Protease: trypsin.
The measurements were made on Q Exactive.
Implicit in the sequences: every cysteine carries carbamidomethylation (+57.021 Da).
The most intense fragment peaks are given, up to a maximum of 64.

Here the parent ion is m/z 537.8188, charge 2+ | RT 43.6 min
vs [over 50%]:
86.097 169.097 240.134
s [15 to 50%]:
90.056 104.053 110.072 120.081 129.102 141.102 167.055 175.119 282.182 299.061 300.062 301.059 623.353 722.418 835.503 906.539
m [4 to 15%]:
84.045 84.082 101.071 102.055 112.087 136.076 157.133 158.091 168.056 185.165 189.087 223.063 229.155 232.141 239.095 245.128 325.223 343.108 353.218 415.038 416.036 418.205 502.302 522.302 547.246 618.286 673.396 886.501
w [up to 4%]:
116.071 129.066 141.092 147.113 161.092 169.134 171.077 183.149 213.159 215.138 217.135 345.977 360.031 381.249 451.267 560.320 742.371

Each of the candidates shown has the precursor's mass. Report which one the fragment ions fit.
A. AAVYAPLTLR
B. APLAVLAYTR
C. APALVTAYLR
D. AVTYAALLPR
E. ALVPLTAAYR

C, APALVTAYLR. The b and y ions that match come to 2 for A, 8 for B, 11 for C, 2 for D and 3 for E.

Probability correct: 0.99
Annotation:
ion	m/z
imm. L/I	86.097
imm. R-NH3	112.087
imm. Y	136.076
a2	141.102
y1-NH3	158.091
b2	169.097
y1	175.119
int(LV-CO)	185.165
int(LV)	213.159
b3	240.134
int(PAL)	282.182
a4	325.223
b4	353.218
int(PALV)	381.249
y3	451.267
y9++	502.302
y4	522.302
y5	623.353
y6	722.418
y7	835.503
y8	906.539